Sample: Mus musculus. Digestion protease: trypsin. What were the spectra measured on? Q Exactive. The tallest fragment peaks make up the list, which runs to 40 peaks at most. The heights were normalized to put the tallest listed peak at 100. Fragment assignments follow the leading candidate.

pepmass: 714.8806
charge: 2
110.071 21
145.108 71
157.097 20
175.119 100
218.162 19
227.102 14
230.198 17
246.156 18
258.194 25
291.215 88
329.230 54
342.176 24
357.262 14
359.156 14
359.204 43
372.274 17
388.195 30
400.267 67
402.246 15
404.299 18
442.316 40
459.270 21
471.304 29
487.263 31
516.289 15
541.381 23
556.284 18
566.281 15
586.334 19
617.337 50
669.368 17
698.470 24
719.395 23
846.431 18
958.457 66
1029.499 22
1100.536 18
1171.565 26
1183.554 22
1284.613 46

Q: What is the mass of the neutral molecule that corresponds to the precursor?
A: Using (m/z − 1.00728) × 2, the mass is 1427.747 Da.

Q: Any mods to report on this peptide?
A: Yes, specifically an iTRAQ 4-plex tag on the N-terminus.

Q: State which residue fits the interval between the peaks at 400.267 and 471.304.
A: The gap is 71.037, which matches alanine (A), residue mass 71.037.

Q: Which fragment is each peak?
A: 145.108 is cleaved tag; 175.119 is y1; 227.102 is internal-PE; 230.198 is a1; 258.194 is b1; 329.230 is b2; 342.176 is internal-VQN; 372.274 is a3; 400.267 is b3; 471.304 is b4; 516.289 is y4; 617.337 is y5; 958.457 is y8; 1029.499 is y9; 1100.536 is y10; 1171.565 is y11

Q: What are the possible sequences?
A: {"[+144.1021]-LAAAPEDTVQNR": 0.99}